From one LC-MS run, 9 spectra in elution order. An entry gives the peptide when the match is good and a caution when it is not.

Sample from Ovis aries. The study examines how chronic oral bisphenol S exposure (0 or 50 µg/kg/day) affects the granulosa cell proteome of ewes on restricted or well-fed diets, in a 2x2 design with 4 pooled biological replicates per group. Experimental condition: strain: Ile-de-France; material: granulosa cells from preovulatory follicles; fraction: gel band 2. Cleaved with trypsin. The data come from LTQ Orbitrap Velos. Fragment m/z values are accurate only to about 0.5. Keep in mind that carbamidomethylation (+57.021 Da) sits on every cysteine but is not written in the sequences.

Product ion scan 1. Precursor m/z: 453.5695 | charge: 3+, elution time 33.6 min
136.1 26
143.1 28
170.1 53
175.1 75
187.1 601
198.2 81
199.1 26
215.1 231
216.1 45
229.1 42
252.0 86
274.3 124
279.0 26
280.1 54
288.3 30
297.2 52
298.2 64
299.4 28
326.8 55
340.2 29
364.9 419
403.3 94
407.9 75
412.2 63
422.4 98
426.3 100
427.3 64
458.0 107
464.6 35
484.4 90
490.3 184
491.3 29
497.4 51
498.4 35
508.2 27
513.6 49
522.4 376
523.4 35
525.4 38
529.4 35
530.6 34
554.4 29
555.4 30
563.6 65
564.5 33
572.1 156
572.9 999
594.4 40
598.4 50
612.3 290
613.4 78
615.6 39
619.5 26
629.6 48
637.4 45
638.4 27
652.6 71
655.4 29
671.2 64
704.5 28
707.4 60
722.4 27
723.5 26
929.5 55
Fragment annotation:
y1 175.1
y2 274.3
y3 403.3
y4 490.3
y5 637.4
y7 929.5
y8++ 529.4
y9++ 572.9
b2 215.1
b5++ 297.2
b6 722.4
b2-NH3 198.2
b4-H2O 412.2
b7-H2O++ 426.3
a2 187.1
immonium Y 136.1
y4 isotope 491.3
Possible identities:
* TLSKYEFSEVR (almost certain)
Chemical formula: C61H95N15O20 | Order not fixed by the main ion series: T1-L2

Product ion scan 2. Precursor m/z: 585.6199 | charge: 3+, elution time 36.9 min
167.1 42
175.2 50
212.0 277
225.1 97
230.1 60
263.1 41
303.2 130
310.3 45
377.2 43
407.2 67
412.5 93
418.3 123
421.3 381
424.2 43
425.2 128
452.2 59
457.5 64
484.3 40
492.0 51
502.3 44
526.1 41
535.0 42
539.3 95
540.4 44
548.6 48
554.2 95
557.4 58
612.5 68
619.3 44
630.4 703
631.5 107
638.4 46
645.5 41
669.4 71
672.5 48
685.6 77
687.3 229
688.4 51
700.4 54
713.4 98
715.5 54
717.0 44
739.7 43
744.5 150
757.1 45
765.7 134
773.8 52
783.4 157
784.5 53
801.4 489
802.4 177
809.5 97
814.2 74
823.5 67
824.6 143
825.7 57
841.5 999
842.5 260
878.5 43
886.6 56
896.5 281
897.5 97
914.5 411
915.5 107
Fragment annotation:
y2 303.2
y3 418.3
y5 630.4
y6 744.5
y7 841.5
y7++ 421.3
y9++ 535.0
y12++ 715.5
y14++ 809.5
b2 225.1
b4 425.2
b6 687.3
b7 801.4
b8 914.5
y7-H2O 823.5
b7-H2O 783.4
b8-H2O 896.5
y5 isotope 631.5
b6 isotope 688.4
b7-H2O isotope 784.5
b7 isotope 802.4
y7 isotope 842.5
b8-H2O isotope 897.5
b8 isotope 915.5
Possible identities:
* HSTVFDNLPNPDDRK (almost certain)
Chemical formula: C75H115N23O26 | Order not fixed by the main ion series: F5-D6, P11-D12, R14-K15

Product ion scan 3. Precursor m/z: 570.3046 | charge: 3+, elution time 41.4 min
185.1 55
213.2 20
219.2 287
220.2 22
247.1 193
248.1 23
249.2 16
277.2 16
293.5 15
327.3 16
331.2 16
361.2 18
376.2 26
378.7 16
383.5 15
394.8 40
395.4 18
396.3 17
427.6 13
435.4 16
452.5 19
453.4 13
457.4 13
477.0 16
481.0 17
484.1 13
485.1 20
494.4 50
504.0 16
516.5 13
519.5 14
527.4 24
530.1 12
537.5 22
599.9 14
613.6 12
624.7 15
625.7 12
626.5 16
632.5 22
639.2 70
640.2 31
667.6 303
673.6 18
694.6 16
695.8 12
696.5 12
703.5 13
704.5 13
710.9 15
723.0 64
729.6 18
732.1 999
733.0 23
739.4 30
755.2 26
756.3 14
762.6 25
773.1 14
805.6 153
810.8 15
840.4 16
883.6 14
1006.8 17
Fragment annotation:
y4 494.4
y11++ 639.2
y12++ 667.6
y13++ 732.1
y14++ 805.6
y14+++ 537.5
b2 247.1
b3 376.2
a2 219.2
Possible identities:
* VFEGNRPTNSIVFTK (highly likely)
Chemical formula: C77H121N21O23 | Order not fixed by the main ion series: N5-I11, V12-K15

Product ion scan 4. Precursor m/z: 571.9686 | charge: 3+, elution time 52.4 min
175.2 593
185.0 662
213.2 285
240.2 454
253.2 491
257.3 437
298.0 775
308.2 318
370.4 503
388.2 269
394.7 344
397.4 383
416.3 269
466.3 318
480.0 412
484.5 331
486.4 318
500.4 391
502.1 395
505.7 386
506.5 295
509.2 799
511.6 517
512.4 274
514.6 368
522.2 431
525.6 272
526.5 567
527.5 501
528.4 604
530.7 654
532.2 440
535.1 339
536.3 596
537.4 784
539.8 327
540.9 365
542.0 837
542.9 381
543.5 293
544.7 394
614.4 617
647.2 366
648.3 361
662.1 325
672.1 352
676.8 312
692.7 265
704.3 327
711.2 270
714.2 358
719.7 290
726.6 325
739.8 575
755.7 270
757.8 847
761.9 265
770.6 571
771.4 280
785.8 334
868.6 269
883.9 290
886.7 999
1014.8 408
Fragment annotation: none
Possible identities: unknown

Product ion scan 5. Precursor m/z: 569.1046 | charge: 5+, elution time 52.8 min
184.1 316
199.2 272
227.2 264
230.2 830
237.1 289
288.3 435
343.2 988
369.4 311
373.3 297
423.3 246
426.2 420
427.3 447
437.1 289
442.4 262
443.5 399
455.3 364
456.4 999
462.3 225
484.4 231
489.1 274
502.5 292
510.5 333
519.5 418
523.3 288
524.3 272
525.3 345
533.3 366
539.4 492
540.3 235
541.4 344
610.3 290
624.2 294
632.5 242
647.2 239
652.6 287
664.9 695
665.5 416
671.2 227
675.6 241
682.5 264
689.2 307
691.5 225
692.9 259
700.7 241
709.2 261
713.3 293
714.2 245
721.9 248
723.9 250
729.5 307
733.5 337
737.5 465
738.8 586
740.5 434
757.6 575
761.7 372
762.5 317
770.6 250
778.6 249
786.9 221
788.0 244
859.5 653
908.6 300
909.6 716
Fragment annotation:
y5 519.5
y8 859.5
y12++ 664.9
y13++ 733.5
b6 737.5
b6++ 369.4
b10++ 632.5
b11++ 689.2
b12++ 757.6
y4-NH3 373.3
Possible identities:
* LKRPIEFSEYIHPVCLPDKETAAK (highly likely)
Chemical formula: C129H205N33O37S | Order not fixed by the main ion series: L1-E6, F7-Y10, P13-L16, P17-K19, E20-K24

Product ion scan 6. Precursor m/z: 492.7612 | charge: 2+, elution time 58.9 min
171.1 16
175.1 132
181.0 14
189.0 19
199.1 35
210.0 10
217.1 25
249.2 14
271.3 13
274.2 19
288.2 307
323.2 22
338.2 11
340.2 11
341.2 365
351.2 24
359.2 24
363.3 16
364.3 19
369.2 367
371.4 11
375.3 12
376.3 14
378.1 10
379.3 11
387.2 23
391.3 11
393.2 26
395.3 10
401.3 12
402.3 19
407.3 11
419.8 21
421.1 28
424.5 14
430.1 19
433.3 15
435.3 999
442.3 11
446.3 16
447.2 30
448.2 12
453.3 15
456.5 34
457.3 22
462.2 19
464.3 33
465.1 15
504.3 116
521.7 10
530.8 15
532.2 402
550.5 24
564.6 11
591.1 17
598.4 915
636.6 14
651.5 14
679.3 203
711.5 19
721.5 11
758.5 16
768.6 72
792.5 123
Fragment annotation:
y1 175.1
b3 288.2
y5-H2O 679.3
b5-H2O 532.2
b7-H2O 792.5
y3 or b4 435.3
Possible identities:
* TSVFDLFR (less likely)

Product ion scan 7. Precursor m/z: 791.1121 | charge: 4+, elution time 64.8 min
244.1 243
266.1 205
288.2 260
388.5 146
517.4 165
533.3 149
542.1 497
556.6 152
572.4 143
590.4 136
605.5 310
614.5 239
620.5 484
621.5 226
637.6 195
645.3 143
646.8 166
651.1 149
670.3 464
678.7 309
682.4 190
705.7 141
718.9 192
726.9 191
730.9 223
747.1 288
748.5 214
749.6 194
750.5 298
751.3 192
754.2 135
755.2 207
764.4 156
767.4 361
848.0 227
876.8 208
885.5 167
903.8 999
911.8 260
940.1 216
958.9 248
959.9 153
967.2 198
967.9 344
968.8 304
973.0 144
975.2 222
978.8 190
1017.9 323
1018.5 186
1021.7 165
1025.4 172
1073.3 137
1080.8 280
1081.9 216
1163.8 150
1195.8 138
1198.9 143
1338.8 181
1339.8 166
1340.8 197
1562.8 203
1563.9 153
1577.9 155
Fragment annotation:
y2 244.1
y15++ 903.8
y16++ 967.9
y17++ 1017.9
b2 266.1
b5 620.5
b6 767.4
b10++ 614.5
y17+++ or b11++ 678.7
b5 isotope 621.5
Possible identities:
* HQPQEFPTYVEPTNDEICEAFRNDPK (highly likely)
Chemical formula: C138H201N37O47S | Order not fixed by the main ion series: H1-Q2, P3-E5, P7-Y9, P12-D24, P25-K26

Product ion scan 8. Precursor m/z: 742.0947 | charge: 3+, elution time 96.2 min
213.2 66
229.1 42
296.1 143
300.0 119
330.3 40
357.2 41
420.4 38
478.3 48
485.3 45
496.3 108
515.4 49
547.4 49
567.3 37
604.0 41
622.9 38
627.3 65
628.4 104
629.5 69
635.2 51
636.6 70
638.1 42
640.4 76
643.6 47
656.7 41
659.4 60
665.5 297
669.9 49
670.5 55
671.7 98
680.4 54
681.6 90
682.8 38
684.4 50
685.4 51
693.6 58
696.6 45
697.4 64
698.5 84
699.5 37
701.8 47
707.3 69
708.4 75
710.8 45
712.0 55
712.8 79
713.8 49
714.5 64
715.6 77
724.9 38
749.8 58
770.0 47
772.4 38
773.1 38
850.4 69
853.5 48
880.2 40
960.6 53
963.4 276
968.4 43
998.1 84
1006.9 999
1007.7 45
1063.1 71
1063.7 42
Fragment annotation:
y5 684.4
y7 960.6
y11++ 693.6
y16++ 963.4
y17++ 1006.9
y17+++ 671.7
y18++ 1063.1
b2 213.2
b3 300.0
b6 627.3
y17-H2O+++ 665.5
b7-H2O 708.4
a7 698.5
y17-NH3++ or y17-H2O++ 998.1
Possible identities:
* VLSPETVLVLVNYIYFKAR (highly likely)
Chemical formula: C107H170N24O27 | Source protein: Uncharacterized protein (LOC101111083, A0AC11BDC5) | Residues: 195-213 | Order not fixed by the main ion series: P4-T6, V7-L8, V9-N12, Y13-I14, Y15-R19

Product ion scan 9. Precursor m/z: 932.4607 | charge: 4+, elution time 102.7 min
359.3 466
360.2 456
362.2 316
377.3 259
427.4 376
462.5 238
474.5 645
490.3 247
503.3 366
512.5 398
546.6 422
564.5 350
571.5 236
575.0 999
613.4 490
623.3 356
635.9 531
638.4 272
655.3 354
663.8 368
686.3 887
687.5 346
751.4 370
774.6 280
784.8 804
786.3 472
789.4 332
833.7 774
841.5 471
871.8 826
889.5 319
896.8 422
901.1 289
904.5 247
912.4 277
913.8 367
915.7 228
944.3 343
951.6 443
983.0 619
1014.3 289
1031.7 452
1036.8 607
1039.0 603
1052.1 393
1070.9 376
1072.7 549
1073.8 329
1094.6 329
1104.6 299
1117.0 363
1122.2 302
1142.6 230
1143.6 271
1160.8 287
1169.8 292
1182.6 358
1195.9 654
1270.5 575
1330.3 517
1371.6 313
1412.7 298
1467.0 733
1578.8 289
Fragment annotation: none
Possible identities: not identified